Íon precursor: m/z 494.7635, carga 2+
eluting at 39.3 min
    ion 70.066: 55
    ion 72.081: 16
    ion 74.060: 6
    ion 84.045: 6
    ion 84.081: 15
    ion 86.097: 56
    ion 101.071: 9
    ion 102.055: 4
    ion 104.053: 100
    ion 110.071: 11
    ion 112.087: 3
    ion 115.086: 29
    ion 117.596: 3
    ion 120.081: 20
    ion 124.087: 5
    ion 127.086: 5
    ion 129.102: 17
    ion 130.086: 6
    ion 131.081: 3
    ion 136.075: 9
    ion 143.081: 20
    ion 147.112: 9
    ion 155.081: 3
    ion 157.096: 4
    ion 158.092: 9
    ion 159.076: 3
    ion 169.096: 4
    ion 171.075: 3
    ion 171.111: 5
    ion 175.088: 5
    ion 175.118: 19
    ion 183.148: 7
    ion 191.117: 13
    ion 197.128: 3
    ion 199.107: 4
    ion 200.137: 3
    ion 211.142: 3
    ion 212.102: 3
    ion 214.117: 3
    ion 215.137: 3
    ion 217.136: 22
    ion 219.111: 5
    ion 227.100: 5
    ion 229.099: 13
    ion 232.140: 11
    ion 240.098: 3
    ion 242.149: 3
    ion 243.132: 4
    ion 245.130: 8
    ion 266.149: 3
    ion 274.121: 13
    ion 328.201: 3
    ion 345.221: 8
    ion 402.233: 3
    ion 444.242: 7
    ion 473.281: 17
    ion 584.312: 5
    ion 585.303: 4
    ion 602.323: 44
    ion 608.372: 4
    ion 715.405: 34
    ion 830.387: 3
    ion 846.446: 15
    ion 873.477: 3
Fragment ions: y1 +R = 175.118, y2 +G = 232.140, y3 +L = 345.221, y4 +Q = 473.281, y5 +E = 602.323, y6 +L = 715.405, y7 +M = 846.446, b2 +AA = 143.081, b3 +M = 274.121, y1-17 = 158.092, y5-18 = 584.312, a2 = 115.086, int. LG = 171.111, int. LE-28 = 215.137, int. ML-28 = 217.136, int. QL = 242.149, int. LE = 243.132, int. ML = 245.130, imm(E-18) = 84.045, imm(L/I) = 86.097, imm(Q) = 101.071, imm(E) = 102.055, imm(M) = 104.053, imm(R-17) = 112.087
Top hit: AAMLEQLGR
Probability: 0.99
Theoretical neutral mass: 987.5172 Da
Precursor error: -4.8 ppm
Matched intensity: 60%
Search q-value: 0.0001
Organism: Nitrospira moscoviensis
Observed mass: 987.512 Da

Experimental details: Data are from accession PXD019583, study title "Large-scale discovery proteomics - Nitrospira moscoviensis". Sample from Nitrospira moscoviensis. Conditions of this sample: run type: fraction series; strain: M-1; genome: NZ_CP011801.1; material: cells; medium: NOB mineral salts medium with nitrite; setting: membrane bioreactor, steady state; extract: soluble protein fraction, high pH reversed-phase fractionated; fraction: high pH fraction 4. Proteins were proteolysed with trypsin. What were the spectra measured on? Q Exactive.